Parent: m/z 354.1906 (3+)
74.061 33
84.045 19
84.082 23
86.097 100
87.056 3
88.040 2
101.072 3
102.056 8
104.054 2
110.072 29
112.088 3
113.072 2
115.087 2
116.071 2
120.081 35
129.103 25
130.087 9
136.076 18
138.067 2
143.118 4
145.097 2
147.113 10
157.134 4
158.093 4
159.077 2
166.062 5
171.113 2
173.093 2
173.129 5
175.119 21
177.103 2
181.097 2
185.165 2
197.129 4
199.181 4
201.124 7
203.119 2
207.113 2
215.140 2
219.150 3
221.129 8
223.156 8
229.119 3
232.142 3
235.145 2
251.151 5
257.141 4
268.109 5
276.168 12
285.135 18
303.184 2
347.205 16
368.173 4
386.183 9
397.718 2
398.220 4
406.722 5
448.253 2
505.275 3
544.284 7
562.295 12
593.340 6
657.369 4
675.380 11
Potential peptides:
- TFHIGGTATR (confidence 0.99)
Theoretical neutral mass: 1059.5461 Da; Matched intensity: 66%; Bond coverage: 8 of 9; Order taken from the database: T1-F2
Peak annotations:
175.119 → y(1)
276.168 → y(2)
347.205 → y(3)
448.253 → y(4)
505.275 → y(5)
562.295 → y(6)
675.380 → y(7)
406.722 → y(8) 2+
386.183 → b(3)
158.093 → y(1)-NH3
544.284 → y(6)-H2O
657.369 → y(7)-H2O
397.718 → y(8)-H2O 2+
368.173 → b(3)-H2O
74.061 → a(1)
221.129 → a(2)
143.118 → internal-IG-CO
145.097 → internal-TA-CO
159.077 → internal-GT
171.113 → internal-IG
173.093 → internal-TA
223.156 → internal-HI-CO
251.151 → internal-HI
257.141 → internal-FH-CO
285.135 → internal-FH
398.220 → internal-FHI
86.097 → imm(L/I)
110.072 → imm(H)
112.088 → imm(R-NH3)
120.081 → imm(F)

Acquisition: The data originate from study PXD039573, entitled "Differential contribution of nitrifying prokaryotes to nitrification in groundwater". Conditions of this sample: material: groundwater filter biomass (0.2 µm); setting: karstic carbonate rock aquifer groundwater; extract: phenol-chloroform protein extract, in-gel tryptic digest. The sample was digested using trypsin. MS instrument: Q Exactive HF | fragmentation: HCD.